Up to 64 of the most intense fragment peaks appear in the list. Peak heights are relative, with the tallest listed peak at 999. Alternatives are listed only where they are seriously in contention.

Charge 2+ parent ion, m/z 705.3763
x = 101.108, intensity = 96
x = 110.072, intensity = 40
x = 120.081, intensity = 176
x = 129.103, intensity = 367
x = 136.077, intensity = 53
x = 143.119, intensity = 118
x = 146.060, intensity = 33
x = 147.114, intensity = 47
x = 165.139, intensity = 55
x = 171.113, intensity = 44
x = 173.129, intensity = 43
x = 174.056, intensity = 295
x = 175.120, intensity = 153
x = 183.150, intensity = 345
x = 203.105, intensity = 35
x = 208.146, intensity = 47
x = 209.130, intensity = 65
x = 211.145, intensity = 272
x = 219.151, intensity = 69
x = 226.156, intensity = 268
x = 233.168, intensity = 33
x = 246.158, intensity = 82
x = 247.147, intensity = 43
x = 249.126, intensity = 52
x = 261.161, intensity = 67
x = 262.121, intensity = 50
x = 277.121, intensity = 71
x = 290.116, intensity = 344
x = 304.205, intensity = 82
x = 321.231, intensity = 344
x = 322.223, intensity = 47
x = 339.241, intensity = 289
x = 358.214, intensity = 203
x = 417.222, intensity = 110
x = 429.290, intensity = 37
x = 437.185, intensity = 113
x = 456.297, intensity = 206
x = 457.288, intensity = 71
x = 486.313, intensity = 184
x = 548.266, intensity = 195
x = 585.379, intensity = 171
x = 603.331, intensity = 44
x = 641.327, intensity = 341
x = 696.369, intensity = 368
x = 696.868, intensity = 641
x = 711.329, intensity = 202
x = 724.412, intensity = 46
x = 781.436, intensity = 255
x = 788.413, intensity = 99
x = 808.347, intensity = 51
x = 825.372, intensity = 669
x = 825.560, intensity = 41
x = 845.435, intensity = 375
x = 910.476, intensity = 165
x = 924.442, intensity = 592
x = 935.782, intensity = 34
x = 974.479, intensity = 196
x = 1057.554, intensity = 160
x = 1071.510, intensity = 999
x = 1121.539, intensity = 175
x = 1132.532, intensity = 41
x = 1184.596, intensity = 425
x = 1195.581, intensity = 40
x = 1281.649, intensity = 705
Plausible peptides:
#1 KPIFVNYMGGQR (near certain)
Modifications: none; Precursor mass error: +6.7 ppm; Matched intensity: 68%; Bonds covered: 9 of 11; Observed mass: 1408.738 Da
Annotation: 101.108 [a(1)], 120.081 [imm. F], 136.077 [imm. Y], 175.120 [y(1)], 183.150 [int. PI-CO], 208.146 [b(2)-H2O], 209.130 [b(2)-NH3], 211.145 [int. PI], 219.151 [int. FV-CO], 226.156 [b(2)], 233.168 [int. IF-CO], 247.147 [int. FV], 261.161 [int. IF], 321.231 [b(3)-H2O], 339.241 [b(3)], 358.214 [int. PIF], 417.222 [y(4)], 486.313 [b(4)], 548.266 [y(5)], 585.379 [b(5)], 641.327 [y(11)++], 696.369 [prec-H2O++], 696.868 [prec-NH3++], 711.329 [y(6)], 808.347 [y(7)-NH3], 825.372 [y(7)], 924.442 [y(8)], 1071.510 [y(9)], 1184.596 [y(10)], 1281.649 [y(11)]

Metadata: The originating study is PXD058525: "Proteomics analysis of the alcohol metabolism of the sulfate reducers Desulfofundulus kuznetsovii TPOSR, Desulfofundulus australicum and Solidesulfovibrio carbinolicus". Recorded for this sample: material: cells; genotype: wild type; treatment: electron donor: ethanol; dose: 20 mM; medium: sulfate basal medium with cobalt and vitamin B12; time: mid-exponential phase. Cleaved with trypsin. These are HCD spectra acquired on Orbitrap Exploris 480.